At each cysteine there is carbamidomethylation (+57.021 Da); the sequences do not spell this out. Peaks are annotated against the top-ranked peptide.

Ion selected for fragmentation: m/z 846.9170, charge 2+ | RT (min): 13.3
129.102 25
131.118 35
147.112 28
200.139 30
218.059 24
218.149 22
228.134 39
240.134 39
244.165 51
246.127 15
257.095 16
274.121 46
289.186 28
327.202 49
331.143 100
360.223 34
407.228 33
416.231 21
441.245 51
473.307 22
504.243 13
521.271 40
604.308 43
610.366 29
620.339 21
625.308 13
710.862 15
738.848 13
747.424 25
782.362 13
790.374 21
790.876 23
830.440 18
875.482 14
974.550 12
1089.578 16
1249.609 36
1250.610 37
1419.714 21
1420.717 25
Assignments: 331.143 b3; 327.202 internal-LAAA; 274.121 b2; 228.134 internal-VQ; 1250.610 y11 isotope; 1249.609 y11; 360.223 y4; 200.139 y2-18; 610.366 y6; 289.186 y3; 147.112 y1; 129.102 y1-18; 1420.717 y13 isotope; 747.424 y7; 218.059 internal-CG; 790.876 y14^2+ isotope; 218.149 y2; 473.307 y5; 1419.714 y13; 790.374 y14^2+; 1089.578 y10; 246.127 a2; 875.482 y8; 625.308 y11^2+; 974.550 y9
Candidates:
* ICGICDVQHHLAAAK (prob. 99%)
Mods: only the fixed ones
Molecular formula: C71H117N23O21S2
Error: -2.4 ppm
Bond coverage: 14 of 14

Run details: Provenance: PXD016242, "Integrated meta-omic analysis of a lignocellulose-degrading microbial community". The sample was digested using trypsin. Run on Q Exactive, fragmented with HCD.